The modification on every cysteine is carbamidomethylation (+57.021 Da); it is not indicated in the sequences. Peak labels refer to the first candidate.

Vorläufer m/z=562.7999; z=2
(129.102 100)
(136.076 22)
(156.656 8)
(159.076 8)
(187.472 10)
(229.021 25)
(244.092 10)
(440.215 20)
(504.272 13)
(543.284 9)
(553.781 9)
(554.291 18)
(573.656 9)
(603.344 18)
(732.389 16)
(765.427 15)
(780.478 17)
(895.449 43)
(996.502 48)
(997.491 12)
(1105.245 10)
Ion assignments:
mz,ion
504.272,y4
603.344,y5
732.389,y6
895.449,y7
996.502,y8
554.291,p-NH3²⁺
136.076,imm. Y
Proposed peptide: KTYEVSLRE [very strong]
PTMs: none | Error: -1.9 ppm | Organism: Homo sapiens | Measured neutral mass: 1123.585 Da

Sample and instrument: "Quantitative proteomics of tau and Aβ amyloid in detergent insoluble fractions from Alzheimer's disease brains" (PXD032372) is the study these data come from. Derived from Homo sapiens. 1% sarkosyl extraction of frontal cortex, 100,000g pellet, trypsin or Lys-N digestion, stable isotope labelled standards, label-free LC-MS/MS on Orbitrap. Sample details: material: frontal cortex; clinical group: Alzheimer's disease. enzyme=Lys-N. Measured on Orbitrap Eclipse (HCD).